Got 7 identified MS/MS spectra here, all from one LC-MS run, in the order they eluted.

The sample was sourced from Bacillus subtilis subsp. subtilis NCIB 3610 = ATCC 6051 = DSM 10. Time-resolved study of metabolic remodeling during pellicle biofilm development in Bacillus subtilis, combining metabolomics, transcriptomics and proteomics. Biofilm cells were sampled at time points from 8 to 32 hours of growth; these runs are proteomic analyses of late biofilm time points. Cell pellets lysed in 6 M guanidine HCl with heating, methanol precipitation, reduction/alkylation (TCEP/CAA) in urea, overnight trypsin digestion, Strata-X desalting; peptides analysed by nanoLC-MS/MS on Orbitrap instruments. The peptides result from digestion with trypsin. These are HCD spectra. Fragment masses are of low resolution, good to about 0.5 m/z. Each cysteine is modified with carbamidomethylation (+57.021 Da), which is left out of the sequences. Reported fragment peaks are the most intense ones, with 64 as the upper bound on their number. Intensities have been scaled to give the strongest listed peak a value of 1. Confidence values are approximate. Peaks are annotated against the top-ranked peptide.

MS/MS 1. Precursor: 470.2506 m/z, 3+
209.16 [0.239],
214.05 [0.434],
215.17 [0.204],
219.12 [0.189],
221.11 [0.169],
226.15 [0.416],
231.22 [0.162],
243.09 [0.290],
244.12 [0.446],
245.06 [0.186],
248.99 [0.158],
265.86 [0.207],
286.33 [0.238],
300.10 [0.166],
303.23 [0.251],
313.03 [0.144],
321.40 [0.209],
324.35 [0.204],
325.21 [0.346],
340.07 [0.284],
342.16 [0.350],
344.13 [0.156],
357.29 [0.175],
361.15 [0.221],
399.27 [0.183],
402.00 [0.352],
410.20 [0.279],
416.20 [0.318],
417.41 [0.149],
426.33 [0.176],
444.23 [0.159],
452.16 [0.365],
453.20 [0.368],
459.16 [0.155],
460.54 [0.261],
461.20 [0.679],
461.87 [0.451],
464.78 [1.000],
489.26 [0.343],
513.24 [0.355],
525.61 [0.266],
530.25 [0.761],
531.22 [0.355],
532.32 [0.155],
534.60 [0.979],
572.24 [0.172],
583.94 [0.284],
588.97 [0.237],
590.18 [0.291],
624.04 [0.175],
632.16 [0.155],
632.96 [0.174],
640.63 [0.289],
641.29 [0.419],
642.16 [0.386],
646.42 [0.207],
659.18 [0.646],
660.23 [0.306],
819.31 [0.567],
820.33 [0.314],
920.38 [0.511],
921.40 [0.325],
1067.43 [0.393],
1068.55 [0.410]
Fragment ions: 303.23 (y2 +RK), 416.20 (y3 +I), 530.25 (y4 +N), 659.18 (y5 +E), 819.31 (y6 +C), 410.20 (y6^2+), 920.38 (y7 +T), 460.54 (y7^2+), 1067.43 (y8 +F), 534.60 (y8^2+), 583.94 (y9^2+ +V), 641.29 (y10^2+ +N), 243.09 (b2 +KN), 342.16 (b3 +V), 489.26 (b4 +F), 590.18 (b5 +T), 572.24 (b5-H2O), 531.22 (y4 M+1), 660.23 (y5 M+1), 820.33 (y6 M+1), 921.40 (y7 M+1)
Potential peptides:
1. KNVFTCENIRK, 99%
Mods: only the fixed ones; Bonds covered: 9 of 10; Order taken from the database: R10-K11

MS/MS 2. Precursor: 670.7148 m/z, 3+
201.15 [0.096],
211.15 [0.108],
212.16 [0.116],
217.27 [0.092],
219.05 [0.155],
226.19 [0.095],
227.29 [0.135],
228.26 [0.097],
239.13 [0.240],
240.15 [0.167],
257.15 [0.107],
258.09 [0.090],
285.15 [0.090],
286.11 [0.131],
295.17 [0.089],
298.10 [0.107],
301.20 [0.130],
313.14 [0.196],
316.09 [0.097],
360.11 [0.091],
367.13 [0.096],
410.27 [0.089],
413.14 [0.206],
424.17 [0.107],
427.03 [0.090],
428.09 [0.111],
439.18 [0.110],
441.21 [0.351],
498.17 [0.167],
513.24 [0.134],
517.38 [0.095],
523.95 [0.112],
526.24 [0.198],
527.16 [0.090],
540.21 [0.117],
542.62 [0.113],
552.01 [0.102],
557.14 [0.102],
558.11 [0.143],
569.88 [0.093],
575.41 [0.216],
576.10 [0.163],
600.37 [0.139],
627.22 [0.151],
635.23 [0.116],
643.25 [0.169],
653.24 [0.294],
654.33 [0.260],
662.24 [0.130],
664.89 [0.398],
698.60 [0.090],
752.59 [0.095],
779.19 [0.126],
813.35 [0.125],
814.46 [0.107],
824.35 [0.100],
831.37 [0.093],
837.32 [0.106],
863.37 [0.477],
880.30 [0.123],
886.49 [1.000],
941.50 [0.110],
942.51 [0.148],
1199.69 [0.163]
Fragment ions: 517.38 (y4), 831.37 (y7 +NSI), 552.01 (y10^2+ +TGI), 1199.69 (y11 +P), 600.37 (y11^2+), 779.19 (y14^2+ +EDL), 863.37 (y16^2+ +PA), 286.11 (b3 +TAL), 285.15 (y2-H2O), 664.89 (parent-H2O^3+)
Potential peptides:
1. TALPAEDLPTGINSITLRK, 99%
Mods: none; Bonds covered: 6 of 18; Order taken from the database: T1-L3, P4-A5, E6-L8, T10-I12, N13-I15, T16-K19

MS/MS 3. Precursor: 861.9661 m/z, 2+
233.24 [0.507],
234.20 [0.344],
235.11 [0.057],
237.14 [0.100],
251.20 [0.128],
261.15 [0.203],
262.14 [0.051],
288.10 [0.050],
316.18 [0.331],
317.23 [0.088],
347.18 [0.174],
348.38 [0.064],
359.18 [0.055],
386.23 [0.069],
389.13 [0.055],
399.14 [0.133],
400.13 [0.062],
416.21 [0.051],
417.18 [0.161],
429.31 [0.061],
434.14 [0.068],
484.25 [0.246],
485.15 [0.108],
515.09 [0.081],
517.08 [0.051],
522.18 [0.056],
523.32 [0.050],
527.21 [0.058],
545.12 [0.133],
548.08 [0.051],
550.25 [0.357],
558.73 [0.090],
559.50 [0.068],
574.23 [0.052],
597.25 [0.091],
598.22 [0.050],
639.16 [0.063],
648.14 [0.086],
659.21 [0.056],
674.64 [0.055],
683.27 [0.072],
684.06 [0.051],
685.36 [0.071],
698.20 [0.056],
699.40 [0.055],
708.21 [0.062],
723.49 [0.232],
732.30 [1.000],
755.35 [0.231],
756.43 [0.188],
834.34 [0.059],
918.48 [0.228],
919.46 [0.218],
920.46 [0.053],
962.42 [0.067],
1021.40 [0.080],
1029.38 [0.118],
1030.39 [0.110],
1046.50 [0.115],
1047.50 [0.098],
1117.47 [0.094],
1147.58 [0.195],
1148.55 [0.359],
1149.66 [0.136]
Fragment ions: 347.18 (y3 +LSK), 484.25 (y4 +H), 597.25 (y5 +L), 755.35 (y7 +GT), 918.48 (y8 +Y), 1046.50 (y9 +Q), 1147.58 (y10 +T), 574.23 (y10^2+), 648.14 (y11^2+ +F), 683.27 (y12^2+ +A), 732.30 (y13^2+ +P), 261.15 (b2 +FL), 429.31 (b4 +PA), 233.24 (a2), 485.15 (y4 M+1)
Potential peptides:
1. FLPAFTQYGTLHLSK, 99%
Mods: none; Bonds covered: 10 of 14; Order taken from the database: F1-L2, G9-T10, L13-K15

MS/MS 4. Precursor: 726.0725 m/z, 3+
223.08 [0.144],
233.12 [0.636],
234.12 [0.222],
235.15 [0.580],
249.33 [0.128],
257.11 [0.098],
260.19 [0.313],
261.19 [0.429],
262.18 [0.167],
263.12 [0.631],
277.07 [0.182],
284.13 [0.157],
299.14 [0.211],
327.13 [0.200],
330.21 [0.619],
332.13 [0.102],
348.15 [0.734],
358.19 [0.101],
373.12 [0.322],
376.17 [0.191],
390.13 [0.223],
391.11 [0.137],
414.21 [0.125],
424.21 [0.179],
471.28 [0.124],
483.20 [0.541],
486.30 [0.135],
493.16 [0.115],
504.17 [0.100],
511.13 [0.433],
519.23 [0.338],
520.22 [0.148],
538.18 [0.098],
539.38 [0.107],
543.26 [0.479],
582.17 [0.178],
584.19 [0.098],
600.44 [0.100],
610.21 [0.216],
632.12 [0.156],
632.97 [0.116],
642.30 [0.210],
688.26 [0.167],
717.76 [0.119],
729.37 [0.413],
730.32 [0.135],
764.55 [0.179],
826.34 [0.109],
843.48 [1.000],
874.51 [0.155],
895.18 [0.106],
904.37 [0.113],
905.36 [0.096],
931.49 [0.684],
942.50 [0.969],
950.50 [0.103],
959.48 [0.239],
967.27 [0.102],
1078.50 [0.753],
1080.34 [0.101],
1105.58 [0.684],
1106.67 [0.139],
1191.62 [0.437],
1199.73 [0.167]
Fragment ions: 519.23 (y5), 260.19 (y5^2+), 424.21 (y8^2+ +TNL), 904.37 (y9 +G), 1199.73 (y12 +PVV), 600.44 (y12^2+), 261.19 (b2 +LF), 390.13 (b3 +E), 538.18 (b10^2+), 959.48 (b9-H2O), 233.12 (a2), 520.22 (y5 M+1)
Potential peptides:
1. LFEFLAAGKPVVGTNLPSTSK, 90%
Mods: none; Bonds covered: 7 of 20; Order taken from the database: L1-F2, F4-K9, T14-L16, P17-K21

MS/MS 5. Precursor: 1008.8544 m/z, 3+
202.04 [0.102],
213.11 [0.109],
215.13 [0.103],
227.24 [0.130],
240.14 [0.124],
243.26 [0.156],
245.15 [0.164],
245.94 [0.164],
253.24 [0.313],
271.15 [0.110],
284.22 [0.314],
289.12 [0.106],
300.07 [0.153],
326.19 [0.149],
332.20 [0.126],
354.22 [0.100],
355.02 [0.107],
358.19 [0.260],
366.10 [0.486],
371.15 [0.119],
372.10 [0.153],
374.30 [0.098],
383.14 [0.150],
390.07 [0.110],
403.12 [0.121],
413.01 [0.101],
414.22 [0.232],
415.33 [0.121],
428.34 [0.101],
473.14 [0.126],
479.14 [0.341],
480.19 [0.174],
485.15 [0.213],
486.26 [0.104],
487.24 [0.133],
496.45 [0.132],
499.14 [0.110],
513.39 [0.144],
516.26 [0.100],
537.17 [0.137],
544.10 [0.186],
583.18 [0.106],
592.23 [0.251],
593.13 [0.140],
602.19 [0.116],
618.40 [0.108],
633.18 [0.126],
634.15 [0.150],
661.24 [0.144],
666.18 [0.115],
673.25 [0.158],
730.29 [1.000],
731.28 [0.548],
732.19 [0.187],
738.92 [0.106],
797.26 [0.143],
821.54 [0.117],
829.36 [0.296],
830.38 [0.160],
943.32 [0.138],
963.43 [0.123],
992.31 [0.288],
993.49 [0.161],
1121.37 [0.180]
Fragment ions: 473.14 (y4), 633.18 (y5 +C), 730.29 (y6 +P), 829.36 (y7 +V), 992.31 (y8 +Y), 366.10 (b3 +DHI), 479.14 (b4 +L), 240.14 (b4^2+), 592.23 (b5 +I), 661.24 (b6-H2O), 731.28 (y6 M+1), 830.38 (y7 M+1), 993.49 (y8 M+1)
Potential peptides:
1. DHILISITSPVQTEQLEQYVPCQVAR, 90%
Mods: only the fixed ones; Bonds covered: 8 of 25; Order taken from the database: D1-I3, S6-Q18, Q23-R26

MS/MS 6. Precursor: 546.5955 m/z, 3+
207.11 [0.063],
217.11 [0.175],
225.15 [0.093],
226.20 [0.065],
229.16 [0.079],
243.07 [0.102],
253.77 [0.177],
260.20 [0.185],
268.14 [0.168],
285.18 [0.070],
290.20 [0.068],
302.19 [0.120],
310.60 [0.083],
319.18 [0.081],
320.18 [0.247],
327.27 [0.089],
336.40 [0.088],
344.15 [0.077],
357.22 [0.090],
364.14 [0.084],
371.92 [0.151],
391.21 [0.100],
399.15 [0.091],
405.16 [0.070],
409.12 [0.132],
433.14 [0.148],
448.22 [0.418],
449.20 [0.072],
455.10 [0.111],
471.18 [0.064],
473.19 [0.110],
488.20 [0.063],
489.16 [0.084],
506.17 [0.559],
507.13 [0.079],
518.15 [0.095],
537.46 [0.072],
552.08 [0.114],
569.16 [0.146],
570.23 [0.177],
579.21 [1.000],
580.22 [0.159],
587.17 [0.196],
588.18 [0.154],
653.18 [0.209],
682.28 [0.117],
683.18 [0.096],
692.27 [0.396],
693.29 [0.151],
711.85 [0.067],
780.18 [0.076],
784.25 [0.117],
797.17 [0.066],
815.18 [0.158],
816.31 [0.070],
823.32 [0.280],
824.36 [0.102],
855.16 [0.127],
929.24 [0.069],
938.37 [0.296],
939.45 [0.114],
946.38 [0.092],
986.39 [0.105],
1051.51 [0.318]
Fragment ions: 260.20 (y2 +IK), 391.21 (y3 +M), 448.22 (y4 +G), 579.21 (y5 +M), 290.20 (y5^2+), 692.27 (y6 +I), 823.32 (y7 +M), 938.37 (y8 +D), 1051.51 (y9 +L), 473.19 (b4), 587.17 (b5 +N), 946.38 (b8 +LDM), 243.07 (y2-NH3), 455.10 (b4-H2O), 569.16 (b5-H2O), 682.28 (b6-H2O), 797.17 (b7-H2O), 399.15 (b7-H2O^2+), 929.24 (b8-NH3), 449.20 (y4 M+1), 580.22 (y5 M+1), 693.29 (y6 M+1), 824.36 (y7 M+1), 939.45 (y8 M+1)
Potential peptides:
1. ETNQNLDMIMGMIK, 99%
Mods: none; Bonds covered: 9 of 13; Order taken from the database: E1-Q4, I13-K14

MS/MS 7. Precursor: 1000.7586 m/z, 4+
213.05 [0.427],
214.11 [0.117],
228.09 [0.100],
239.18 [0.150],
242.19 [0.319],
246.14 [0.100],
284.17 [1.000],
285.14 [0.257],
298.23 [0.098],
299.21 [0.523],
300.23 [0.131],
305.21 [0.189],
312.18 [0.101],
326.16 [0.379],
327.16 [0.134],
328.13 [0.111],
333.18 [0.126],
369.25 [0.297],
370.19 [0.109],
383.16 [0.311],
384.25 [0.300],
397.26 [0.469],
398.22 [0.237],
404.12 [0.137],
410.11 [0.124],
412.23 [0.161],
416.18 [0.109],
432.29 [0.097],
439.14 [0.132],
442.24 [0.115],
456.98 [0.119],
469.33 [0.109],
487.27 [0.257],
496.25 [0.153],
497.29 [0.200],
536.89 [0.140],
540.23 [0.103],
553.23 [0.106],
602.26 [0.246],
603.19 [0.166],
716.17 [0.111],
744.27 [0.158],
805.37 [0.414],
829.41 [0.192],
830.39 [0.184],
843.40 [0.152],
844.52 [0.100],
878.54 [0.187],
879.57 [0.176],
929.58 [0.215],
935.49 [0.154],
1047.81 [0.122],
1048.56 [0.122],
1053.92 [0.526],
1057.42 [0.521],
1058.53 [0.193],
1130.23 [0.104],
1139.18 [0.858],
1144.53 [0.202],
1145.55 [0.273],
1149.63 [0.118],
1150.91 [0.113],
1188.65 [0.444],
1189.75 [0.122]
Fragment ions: 456.98 (y7^2+), 878.54 (y14^2+), 1057.42 (y17^2+ +DEI), 242.19 (b2 +IQ), 299.21 (b3 +G), 412.23 (b4 +I), 469.33 (b5 +G), 540.23 (b6 +A), 744.27 (b8 +GF), 843.40 (b9 +V), 844.52 (b9 M+1)
Potential peptides:
1. IQGIGAGFVPDILNTEVYDEIFPVKNEEAFEYARR, 90%
Mods: none; Bonds covered: 10 of 34; Order taken from the database: I1-Q2, G7-F8, P10-Y18, D19-I21, F22-E28, A29-R35